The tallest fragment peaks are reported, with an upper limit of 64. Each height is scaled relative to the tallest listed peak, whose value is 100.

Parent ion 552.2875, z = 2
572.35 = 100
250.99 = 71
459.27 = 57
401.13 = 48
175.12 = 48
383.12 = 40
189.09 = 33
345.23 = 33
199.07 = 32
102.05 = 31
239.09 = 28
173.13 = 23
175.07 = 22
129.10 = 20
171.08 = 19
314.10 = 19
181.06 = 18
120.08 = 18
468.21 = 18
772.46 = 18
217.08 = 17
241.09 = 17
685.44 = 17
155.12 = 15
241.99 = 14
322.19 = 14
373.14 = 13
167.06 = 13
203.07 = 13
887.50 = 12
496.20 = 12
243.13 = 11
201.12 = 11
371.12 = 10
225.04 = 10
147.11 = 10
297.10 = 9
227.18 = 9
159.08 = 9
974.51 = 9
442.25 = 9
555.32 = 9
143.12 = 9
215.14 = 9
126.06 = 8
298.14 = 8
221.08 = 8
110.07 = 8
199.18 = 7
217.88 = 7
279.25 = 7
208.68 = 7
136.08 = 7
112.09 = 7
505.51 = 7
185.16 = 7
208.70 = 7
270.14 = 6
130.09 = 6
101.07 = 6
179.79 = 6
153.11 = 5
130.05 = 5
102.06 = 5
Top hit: ESDSILNGIR 99%
PTMs: none
Peak identities: a1 at 102.05; Imm-R-NH3 at 112.09; SI-CO internal at 173.13; SD-CO internal at 175.07; y1 at 175.12; a2 at 189.09; b2-H2O at 199.07; IL-CO internal at 199.18; SI internal at 201.12; SD internal at 203.07; b2 at 217.08; IL internal at 227.18; b3-H2O at 314.10; y3 at 345.23; b4-H2O at 401.13; y4-NH3 at 442.25; y4 at 459.27; y5-NH3 at 555.32; y5 at 572.35; y6 at 685.44; y7 at 772.46; y8 at 887.50

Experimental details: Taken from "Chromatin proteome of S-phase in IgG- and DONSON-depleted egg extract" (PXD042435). Sample from Xenopus laevis. The digestion used trypsin. Which instrument? Orbitrap Fusion Lumos.